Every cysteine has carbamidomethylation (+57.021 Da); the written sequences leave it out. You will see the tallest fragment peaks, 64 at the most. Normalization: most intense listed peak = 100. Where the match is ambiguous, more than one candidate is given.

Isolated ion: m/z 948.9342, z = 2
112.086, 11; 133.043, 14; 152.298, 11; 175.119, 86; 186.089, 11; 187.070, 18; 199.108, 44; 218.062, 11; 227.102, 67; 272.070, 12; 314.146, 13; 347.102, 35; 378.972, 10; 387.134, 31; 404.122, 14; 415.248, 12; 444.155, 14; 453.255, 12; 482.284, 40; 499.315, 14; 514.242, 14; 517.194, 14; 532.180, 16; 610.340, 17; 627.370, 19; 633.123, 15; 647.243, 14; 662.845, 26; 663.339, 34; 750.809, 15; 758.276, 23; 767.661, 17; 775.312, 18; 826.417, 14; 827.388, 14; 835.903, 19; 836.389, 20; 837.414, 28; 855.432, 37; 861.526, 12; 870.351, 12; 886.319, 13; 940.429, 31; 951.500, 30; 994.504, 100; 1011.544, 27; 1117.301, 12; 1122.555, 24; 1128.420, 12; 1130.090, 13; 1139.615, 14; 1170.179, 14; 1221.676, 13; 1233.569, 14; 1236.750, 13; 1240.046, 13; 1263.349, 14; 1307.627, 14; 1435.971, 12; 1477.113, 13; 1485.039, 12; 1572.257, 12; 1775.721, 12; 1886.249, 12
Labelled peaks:
m/z 175.12: y(1)
m/z 499.32: y(4)
m/z 627.37: y(5)
m/z 1011.54: y(9)
m/z 662.85: y(12)^2+
m/z 835.90: y(15)^2+
m/z 227.10: b(2)
m/z 387.13: b(3)
m/z 444.16: b(4)
m/z 758.28: b(7)
m/z 886.32: b(8)
m/z 482.28: y(4)-17
m/z 610.34: y(5)-17
m/z 826.42: y(7)-17
m/z 994.50: y(9)-17
m/z 1122.56: y(10)-17
m/z 1307.63: y(12)-17
m/z 827.39: y(15)-17^2+
m/z 199.11: a(2)
m/z 940.43: prec-17^2+
m/z 186.09: int(GQ)
m/z 187.07: int(GE)
m/z 218.06: int(CG)
m/z 314.15: int(GQQ)
m/z 347.10: int(ECG)
m/z 404.12: int(CGEG)
m/z 453.26: int(QPAR)
m/z 112.09: immonium R-17
m/z 133.04: immonium C(cam)
Proposed peptides:
1) PECGEGQQPASEQPARR - almost certain
Modifications: only the fixed ones
Formula: C75H121N27O29S
Calculated mass: 1895.8544 Da
Share of listed intensity explained: 59%
Backbone bonds with an ion: 9 of 16

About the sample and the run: The sample: run type: standard. Frag. method: HCD. The sample consists of synthetic peptides.